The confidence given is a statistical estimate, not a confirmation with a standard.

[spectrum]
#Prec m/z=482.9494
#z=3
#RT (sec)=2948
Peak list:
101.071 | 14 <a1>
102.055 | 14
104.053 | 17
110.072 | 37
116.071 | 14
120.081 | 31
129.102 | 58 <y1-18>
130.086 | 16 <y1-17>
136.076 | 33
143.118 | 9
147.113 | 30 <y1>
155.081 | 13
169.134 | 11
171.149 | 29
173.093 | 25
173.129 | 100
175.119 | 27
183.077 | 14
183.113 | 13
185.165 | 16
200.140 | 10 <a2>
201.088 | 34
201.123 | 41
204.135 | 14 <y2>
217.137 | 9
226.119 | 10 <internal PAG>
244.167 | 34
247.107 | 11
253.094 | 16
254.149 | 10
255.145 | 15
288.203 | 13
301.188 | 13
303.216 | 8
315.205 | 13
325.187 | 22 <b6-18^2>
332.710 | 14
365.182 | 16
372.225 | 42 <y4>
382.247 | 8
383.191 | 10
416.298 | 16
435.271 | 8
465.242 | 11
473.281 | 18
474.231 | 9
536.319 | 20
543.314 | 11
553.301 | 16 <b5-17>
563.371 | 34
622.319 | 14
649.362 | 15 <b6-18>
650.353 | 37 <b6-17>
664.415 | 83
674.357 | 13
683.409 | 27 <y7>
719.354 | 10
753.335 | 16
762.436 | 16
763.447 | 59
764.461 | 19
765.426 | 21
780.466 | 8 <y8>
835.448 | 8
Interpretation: QVVKDPPPTLPAGK
Posterior probability: 90%
Elemental formula: C66H111N17O19
Share of listed intensity explained: 23%
Backbone bonds with an ion: 5 of 13
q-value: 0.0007
Observed mass: 1445.826 Da
Order not shown by the fragments: Q1-P6, P8-L10, P11-A12

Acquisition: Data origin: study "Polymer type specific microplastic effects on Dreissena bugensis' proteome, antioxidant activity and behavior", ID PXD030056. Sample from Dreissena rostriformis bugensis. Sample details: material: digestive gland. Protease: trypsin. Data acquired on Q Exactive HF-X.